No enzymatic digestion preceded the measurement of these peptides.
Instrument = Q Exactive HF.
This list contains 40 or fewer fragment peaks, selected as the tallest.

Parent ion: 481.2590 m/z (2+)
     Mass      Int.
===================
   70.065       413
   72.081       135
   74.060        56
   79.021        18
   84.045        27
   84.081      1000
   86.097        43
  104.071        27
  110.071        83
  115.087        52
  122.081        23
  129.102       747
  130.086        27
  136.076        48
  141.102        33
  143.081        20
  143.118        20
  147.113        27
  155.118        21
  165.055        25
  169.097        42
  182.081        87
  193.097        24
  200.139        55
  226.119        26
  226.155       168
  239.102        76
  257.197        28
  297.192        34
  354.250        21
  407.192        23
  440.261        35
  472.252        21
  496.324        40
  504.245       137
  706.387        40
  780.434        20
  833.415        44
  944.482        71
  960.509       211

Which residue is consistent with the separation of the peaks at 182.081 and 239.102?
The match is glycine (G): gap 57.021, residue mass 57.021.

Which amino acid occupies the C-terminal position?
Y, that is, tyrosine.

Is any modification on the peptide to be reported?
None.

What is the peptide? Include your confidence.
KSKNPPAGY, secure

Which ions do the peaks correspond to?
84.081  K-NH3 immonium
70.065  P immonium
504.245  y5
182.081  y1
239.102  y2
136.076  Y immonium
833.415  y8
706.387  b7-NH3
440.261  b4-H2O
226.119  PAG internal
407.192  y4
472.252  precursor-H2O(2+)
780.434  b8

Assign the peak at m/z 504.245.
You are looking at y5 at m/z 504.245, which corresponds to the last 5 residues (PPAGY), charge 1+.

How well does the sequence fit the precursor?
Since the calculated m/z is 481.2587, the error works out to +0.6 ppm.

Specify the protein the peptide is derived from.
DENN domain-containing protein 2D (DENND2D, Q9H6A0, Homo sapiens), residues 440 to 448.